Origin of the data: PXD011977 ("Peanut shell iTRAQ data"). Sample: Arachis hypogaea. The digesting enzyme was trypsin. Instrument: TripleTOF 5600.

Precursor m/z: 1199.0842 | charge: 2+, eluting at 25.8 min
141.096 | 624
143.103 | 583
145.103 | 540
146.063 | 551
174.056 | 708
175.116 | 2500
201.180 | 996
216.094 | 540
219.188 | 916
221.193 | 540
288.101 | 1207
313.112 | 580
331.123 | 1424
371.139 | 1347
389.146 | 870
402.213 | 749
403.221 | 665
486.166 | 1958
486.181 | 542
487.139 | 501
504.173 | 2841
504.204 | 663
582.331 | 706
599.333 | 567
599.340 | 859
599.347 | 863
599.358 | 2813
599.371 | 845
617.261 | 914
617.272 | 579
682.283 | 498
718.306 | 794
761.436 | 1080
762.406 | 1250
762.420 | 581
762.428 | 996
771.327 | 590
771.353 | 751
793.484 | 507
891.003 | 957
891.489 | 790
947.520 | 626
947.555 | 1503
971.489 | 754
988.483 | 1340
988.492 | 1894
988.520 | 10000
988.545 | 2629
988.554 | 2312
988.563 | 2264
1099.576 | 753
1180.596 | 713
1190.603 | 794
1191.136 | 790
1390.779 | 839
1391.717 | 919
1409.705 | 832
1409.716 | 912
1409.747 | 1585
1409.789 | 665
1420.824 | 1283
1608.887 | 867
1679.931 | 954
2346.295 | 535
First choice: [Acetyl]-MNTDITASTK[iTRAQ8plex]PEYPVIDR
Match confidence: 99%
Chemical formula: C97[13C]7H169N26[15N]O35S; Calculated monoisotopic mass: 2396.2200 Da; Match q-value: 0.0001; Observed mass: 2396.154 Da
Marked peaks:
| m/z | ion |
|---|---|
| 988.520 | y8 |
| 504.173 | b4 |
| 175.116 | y1 |
| 486.166 | b4-18 |
| 331.123 | int NTD |
| 371.139 | b3-18 |
| 1420.824 | y9 |
| 288.101 | b2 |
| 761.436 | y10(2+) |
| 891.003 | y13(2+) |
| 1679.931 | y12 |
| 1391.717 | b10-18 |
| 617.261 | b5 |
| 1409.716 | b10 |
| 389.146 | b3 |
| 1608.887 | y11 |
| 599.347 | y5 |
| 718.306 | b6 |
| 1190.603 | p-17(2+) |
| 971.489 | y8-17 |
| 174.056 | b1 |
| 582.331 | y5-17 |
| 947.520 | y14(2+) |
| 771.327 | b7-18 |
| 762.420 | y6 |
| 313.112 | int NTD-18 |
| 146.063 | a1 |